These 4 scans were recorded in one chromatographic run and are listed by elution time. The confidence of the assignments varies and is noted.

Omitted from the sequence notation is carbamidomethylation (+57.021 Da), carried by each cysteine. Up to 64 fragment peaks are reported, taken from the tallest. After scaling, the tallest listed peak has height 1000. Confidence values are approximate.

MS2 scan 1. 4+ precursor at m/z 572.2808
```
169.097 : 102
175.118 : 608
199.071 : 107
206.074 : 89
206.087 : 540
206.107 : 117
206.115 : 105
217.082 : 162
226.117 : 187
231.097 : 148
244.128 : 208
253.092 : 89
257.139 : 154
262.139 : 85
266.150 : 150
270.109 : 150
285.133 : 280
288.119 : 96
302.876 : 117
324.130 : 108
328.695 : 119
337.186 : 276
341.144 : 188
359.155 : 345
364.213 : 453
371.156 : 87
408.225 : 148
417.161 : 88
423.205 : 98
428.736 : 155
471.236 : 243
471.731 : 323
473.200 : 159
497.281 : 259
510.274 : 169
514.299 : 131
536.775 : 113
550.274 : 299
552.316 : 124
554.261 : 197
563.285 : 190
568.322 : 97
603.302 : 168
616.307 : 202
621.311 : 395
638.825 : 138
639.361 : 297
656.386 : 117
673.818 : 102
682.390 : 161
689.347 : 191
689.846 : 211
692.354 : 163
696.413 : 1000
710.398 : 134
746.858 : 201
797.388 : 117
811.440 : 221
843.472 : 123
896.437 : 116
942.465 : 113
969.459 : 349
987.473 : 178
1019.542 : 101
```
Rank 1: no reliable match

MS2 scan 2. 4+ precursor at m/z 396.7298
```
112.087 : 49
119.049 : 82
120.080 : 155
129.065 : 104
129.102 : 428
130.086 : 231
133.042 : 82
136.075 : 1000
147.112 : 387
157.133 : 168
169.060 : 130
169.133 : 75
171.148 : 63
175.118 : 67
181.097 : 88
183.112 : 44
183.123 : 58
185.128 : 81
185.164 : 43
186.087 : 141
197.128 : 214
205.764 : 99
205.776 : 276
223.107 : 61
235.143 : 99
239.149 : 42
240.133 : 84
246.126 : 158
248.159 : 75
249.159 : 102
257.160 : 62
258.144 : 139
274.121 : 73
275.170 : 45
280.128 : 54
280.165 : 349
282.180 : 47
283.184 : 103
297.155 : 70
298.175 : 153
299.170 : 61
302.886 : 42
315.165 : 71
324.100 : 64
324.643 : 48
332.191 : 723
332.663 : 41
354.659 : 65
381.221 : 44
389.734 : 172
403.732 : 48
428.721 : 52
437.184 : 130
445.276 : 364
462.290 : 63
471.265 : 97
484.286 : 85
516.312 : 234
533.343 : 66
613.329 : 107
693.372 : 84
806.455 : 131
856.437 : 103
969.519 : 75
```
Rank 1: KKLYCIYVAIGQK (confidence 0.99)
Annotation:
m/z 147.11: y1
m/z 275.17: y2
m/z 332.19: y3
m/z 445.28: y4
m/z 516.31: y5
m/z 129.10: b2^2+
m/z 533.34: b4
m/z 693.37: b5
m/z 806.46: b6
m/z 403.73: b6^2+
m/z 969.52: b7
m/z 130.09: y1-NH3
m/z 257.16: y2-H2O
m/z 258.14: y2-NH3
m/z 315.17: y3-NH3
m/z 157.13: AI-CO internal
m/z 185.13: AI internal
m/z 186.09: GQ internal
m/z 246.13: CI-CO internal
m/z 274.12: CI internal
m/z 299.17: IGQ internal
m/z 324.10: YC internal
m/z 437.18: LYC internal
m/z 133.04: imm(C(cam))
m/z 136.08: imm(Y)

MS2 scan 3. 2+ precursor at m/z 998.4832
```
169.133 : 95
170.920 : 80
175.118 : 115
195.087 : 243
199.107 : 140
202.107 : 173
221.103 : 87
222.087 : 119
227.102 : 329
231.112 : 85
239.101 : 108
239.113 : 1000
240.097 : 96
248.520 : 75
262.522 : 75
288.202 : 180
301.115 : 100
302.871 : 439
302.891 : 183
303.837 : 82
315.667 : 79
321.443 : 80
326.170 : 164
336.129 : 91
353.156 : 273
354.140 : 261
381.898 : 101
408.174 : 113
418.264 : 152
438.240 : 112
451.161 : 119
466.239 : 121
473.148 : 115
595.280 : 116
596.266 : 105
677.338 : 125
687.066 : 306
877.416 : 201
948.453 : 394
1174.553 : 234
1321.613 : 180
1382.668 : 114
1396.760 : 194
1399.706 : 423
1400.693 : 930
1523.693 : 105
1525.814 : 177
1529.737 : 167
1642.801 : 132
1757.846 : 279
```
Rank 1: unassigned

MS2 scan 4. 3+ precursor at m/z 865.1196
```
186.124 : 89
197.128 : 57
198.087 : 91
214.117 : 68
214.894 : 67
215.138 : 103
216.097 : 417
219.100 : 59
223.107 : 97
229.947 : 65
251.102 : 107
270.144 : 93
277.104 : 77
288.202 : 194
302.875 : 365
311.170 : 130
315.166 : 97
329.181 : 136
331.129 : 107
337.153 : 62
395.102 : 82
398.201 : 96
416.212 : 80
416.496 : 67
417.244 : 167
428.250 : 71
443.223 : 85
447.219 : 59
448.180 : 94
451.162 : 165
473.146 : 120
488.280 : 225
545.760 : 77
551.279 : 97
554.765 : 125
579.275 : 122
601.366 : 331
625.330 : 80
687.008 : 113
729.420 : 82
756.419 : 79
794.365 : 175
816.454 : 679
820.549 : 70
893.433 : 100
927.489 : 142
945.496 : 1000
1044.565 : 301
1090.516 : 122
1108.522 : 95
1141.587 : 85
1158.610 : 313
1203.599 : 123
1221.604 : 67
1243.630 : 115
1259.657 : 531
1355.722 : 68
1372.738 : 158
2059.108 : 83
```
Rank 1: YSSQLSQVQSLITNVESQLAEIR (confidence 0.99)
Annotation:
m/z 288.20: y2
m/z 417.24: y3
m/z 488.28: y4
m/z 601.37: y5
m/z 729.42: y6
m/z 816.45: y7
m/z 945.50: y8
m/z 1044.57: y9
m/z 1158.61: y10
m/z 1259.66: y11
m/z 1372.74: y12
m/z 251.10: b2
m/z 579.28: b5
m/z 794.37: b7
m/z 893.43: b8
m/z 1108.52: b10
m/z 1221.60: b11
m/z 927.49: y8-H2O
m/z 1141.59: y10-NH3
m/z 1355.72: y12-NH3
m/z 448.18: b4-H2O
m/z 1090.52: b10-H2O
m/z 1203.60: b11-H2O
m/z 223.11: a2
m/z 551.28: a5
m/z 186.12: NV-CO internal
m/z 197.13: IT-H2O internal
m/z 198.09: SQ-H2O internal
m/z 214.12: NV internal
m/z 215.14: IT internal
m/z 216.10: SQ internal
m/z 311.17: SQL-H2O internal
m/z 315.17: SQV internal
m/z 329.18: SQL internal
m/z 416.21: SSQL internal
m/z 428.25: LSQV internal
m/z 443.22: SQVQ internal

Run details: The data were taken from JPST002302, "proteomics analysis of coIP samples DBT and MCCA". Material from Mus musculus was analysed. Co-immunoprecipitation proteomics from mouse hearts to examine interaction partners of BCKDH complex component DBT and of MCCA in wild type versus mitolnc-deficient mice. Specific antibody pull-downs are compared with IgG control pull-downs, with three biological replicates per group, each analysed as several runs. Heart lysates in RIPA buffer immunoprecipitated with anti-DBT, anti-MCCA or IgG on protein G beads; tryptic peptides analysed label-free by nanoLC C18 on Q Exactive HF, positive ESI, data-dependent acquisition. Recorded for this sample: genotype: wild type; treatment: anti-MCCA antibody pull-down. The proteins underwent trypsin digestion. How were the ions fragmented? By HCD.